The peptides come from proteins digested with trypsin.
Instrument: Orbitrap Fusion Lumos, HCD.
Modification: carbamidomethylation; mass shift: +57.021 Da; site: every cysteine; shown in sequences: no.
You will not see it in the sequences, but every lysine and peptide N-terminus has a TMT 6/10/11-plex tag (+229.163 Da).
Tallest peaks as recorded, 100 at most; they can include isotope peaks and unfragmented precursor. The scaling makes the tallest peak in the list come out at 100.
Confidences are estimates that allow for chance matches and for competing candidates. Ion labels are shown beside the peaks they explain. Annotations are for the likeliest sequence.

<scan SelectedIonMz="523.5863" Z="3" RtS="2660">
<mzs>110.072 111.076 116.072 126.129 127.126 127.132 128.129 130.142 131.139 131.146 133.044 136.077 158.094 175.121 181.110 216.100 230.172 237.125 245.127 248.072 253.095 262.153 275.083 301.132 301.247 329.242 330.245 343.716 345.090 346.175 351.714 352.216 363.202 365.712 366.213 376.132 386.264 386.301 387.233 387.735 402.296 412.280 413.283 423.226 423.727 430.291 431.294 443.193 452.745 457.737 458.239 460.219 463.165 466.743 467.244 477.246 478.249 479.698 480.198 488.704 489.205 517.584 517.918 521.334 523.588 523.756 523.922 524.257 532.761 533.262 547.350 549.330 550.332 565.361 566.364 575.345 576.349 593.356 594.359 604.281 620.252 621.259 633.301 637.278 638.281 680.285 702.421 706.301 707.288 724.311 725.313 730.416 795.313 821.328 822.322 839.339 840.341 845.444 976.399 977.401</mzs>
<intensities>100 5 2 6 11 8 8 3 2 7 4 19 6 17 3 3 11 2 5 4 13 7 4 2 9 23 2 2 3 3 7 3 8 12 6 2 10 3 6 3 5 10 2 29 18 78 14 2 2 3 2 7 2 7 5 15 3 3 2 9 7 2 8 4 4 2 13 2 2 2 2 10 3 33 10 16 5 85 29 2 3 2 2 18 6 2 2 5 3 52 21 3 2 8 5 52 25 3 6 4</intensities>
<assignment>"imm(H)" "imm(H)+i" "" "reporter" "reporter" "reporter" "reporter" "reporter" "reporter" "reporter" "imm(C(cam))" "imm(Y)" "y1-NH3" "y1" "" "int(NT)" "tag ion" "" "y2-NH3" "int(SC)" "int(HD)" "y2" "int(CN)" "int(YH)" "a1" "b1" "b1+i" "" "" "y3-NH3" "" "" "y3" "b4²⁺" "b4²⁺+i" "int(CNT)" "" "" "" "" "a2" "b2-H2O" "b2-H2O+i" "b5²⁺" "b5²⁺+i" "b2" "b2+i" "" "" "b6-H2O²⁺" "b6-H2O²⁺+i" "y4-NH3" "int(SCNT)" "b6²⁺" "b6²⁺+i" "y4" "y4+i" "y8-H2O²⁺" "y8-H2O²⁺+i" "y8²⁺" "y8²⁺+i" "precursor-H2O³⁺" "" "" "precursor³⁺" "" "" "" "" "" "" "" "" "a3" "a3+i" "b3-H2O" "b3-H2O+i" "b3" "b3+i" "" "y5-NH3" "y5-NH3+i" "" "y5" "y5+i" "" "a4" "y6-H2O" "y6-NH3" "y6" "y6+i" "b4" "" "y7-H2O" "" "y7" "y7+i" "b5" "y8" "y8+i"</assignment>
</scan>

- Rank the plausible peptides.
  VTYHDSCNTSR [secure, 99%]